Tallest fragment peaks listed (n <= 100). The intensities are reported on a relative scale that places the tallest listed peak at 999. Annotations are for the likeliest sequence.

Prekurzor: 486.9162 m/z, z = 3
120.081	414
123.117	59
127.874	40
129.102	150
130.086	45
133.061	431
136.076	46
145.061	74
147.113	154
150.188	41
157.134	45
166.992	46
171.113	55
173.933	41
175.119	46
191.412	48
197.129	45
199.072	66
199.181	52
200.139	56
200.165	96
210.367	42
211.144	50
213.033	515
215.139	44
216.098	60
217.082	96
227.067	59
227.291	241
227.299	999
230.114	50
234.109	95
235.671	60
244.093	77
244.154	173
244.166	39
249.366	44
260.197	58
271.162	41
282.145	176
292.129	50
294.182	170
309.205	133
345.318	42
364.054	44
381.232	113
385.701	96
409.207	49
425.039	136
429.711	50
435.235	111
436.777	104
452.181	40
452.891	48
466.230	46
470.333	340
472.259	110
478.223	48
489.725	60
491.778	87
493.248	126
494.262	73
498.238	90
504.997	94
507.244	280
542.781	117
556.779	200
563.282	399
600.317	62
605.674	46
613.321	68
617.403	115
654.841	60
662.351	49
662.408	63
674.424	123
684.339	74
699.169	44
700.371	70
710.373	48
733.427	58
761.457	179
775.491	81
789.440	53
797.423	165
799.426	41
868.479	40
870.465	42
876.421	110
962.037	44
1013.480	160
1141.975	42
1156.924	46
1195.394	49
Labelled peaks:
- y1, 133.06
- y2, 234.11
- b2, 244.09
- b7, 876.42
- b8, 1013.48
- b8^2+, 507.24
- b9^2+, 556.78
- b10^2+, 613.32
- y2-NH3, 217.08
- b2-NH3, 227.07
- b7-H2O^2+, 429.71
- b8-H2O^2+, 498.24
- b11-H2O^2+, 654.84
- a2, 216.10
- imm F, 120.08
Rank 1: DQTIRFDHVITN, 0.99
Molecular formula: C63H99N19O21
Calculated mass: 1457.7263 Da
Precursor mass error: +0.3 ppm
Share of listed intensity explained: 22%
Protein: Complement C1q subcomponent subunit B (C1QB, P02746)
Residues: 137-148
Measured neutral mass: 1457.727 Da
Peptide ends: one end was not made by the enzyme
Stretches of unproven order: D1-Q2, T3-D7

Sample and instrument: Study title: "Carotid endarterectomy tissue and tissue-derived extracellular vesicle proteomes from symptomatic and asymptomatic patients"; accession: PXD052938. The biological material was derived from Homo sapiens. Carotid endarterectomy specimens from symptomatic and asymptomatic patients were dissected into the maximally diseased plaque zone and adjacent marginal zones. Extracellular vesicles were isolated from each region and profiled by label-free proteomics alongside a subset of intact tissues. The aim is to see how the plaque vesicle proteome differs by symptom status and tissue region. The enzyme used for digestion was trypsin. How were the spectra acquired? On Orbitrap Exploris 480, using HCD.